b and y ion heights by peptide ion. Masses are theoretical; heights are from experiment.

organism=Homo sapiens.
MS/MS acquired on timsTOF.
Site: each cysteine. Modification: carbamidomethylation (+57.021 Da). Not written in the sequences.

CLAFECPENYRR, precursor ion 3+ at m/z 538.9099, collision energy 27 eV
```text
345.159 ... 11 "b3"
417.714 ... 7 "y6(2+)"
492.228 ... 16 "b4"
497.730 ... 18 "y7(2+)"
562.251 ... 34 "y8(2+)"
608.326 ... 21 "y4"
621.270 ... 16 "b5"
635.785 ... 59 "y9(2+)"
671.304 ... 100 "y10(2+)"
727.846 ... 45 "y11(2+)"
781.301 ... 12 "b6"
834.422 ... 16 "y6"
```

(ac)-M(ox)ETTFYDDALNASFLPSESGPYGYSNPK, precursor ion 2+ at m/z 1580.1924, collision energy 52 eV
```text
358.208 ... 90 "y3"
420.144 ... 45 "b3"
445.241 ... 47 "y4"
521.191 ... 42 "b4"
608.304 ... 59 "y5"
665.325 ... 67 "y6"
668.260 ... 31 "b5"
828.389 ... 45 "y7"
831.323 ... 37 "b6"
925.441 ... 49 "y8"
946.350 ... 32 "b7"
982.463 ... 36 "y9"
1061.377 ... 44 "b8"
1069.495 ... 28 "y10"
1132.414 ... 36 "b9"
1198.537 ... 33 "y11"
1245.498 ... 46 "b10"
1285.570 ... 44 "y12"
1359.541 ... 51 "b11"
1382.622 ... 100 "y13"
1430.578 ... 31 "b12"
1495.706 ... 43 "y14"
1517.610 ... 22 "b13"
1642.775 ... 33 "y15"
1664.678 ... 11 "b14"
```

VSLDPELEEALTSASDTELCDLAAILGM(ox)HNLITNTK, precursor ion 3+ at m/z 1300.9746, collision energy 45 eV
```text
641.314 ... 100 "b6"
754.398 ... 70 "b7"
883.441 ... 27 "b8"
940.521 ... 82 "y8"
1012.483 ... 72 "b9"
1083.520 ... 73 "b10"
1144.578 ... 75 "y10"
1223.601 ... 84 "y22(2+)"
1257.662 ... 11 "y11"
1302.636 ... 92 "y24(2+)"
1353.160 ... 81 "y25(2+)"
1409.702 ... 73 "y26(2+)"
1445.220 ... 47 "y27(2+)"
```

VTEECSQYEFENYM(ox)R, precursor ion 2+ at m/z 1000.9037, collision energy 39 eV
```text
459.209 ... 47 "b4"
599.261 ... 87 "y4"
728.303 ... 62 "y5"
834.330 ... 68 "b7"
875.372 ... 99 "y6"
997.393 ... 29 "b8"
1004.414 ... 100 "y7"
1126.436 ... 77 "b9"
1167.478 ... 54 "y8"
1273.504 ... 33 "b10"
1382.568 ... 35 "y10"
1542.599 ... 25 "y11"
1679.653 ... 27 "b13"
```

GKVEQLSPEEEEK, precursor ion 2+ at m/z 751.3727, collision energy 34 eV
```text
542.293 ... 91 "b5"
655.377 ... 83 "b6"
742.409 ... 29 "b7"
760.336 ... 10 "y6"
839.462 ... 42 "b8"
847.368 ... 100 "y7"
960.452 ... 73 "y8"
1088.511 ... 50 "y9"
1097.547 ... 53 "b10"
1217.553 ... 62 "y10"
1226.590 ... 66 "b11"
1316.622 ... 24 "y11"
1355.633 ... 42 "b12"
```

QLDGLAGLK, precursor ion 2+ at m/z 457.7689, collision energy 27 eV
```text
317.218 ... 11 "y3"
388.255 ... 100 "y4"
501.340 ... 76 "y5"
527.282 ... 45 "b5"
558.361 ... 85 "y6"
673.388 ... 80 "y7"
786.472 ... 20 "y8"
```

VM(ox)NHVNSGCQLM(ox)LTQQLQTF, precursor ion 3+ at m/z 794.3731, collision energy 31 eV
```text
267.134 ... 59 "y2"
395.193 ... 47 "y3"
428.193 ... 73 "b8(2+)"
572.237 ... 80 "b10(2+)"
597.281 ... 47 "b5"
628.779 ... 66 "b11(2+)"
702.297 ... 61 "b12(2+)"
711.324 ... 81 "b6"
758.839 ... 63 "b13(2+)"
764.394 ... 64 "y6"
798.356 ... 55 "b7"
809.363 ... 24 "b14(2+)"
855.378 ... 15 "b8"
865.441 ... 27 "y7"
873.392 ... 45 "b15(2+)"
937.421 ... 100 "b16(2+)"
978.525 ... 49 "y8"
993.963 ... 75 "b17(2+)"
1015.408 ... 67 "b9"
1057.993 ... 66 "b18(2+)"
1125.561 ... 34 "y9"
1141.522 ... 48 "y19(2+)"
1256.551 ... 27 "b11"
1403.586 ... 47 "b12"
1516.671 ... 14 "b13"
```

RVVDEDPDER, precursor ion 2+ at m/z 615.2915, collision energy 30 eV
```text
304.162 ... 84 "y2"
355.245 ... 80 "b3"
470.272 ... 64 "b4"
516.241 ... 100 "y4"
599.315 ... 38 "b5"
631.268 ... 31 "y5"
714.342 ... 69 "b6"
875.338 ... 43 "y7"
926.421 ... 35 "b8"
1055.464 ... 37 "b9"
```

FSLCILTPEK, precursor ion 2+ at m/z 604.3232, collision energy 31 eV
```text
373.208 ... 100 "y3"
474.256 ... 27 "y4"
587.340 ... 28 "y5"
700.424 ... 45 "y6"
734.391 ... 37 "b6"
860.455 ... 59 "y7"
```

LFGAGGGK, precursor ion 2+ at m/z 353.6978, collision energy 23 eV
```text
261.156 ... 15 "y3"
318.177 ... 18 "y4"
318.181 ... 15 "b3"
389.214 ... 9 "y5"
389.218 ... 11 "b4"
446.236 ... 100 "y6"
446.240 ... 74 "b5"
593.304 ... 39 "y7"
```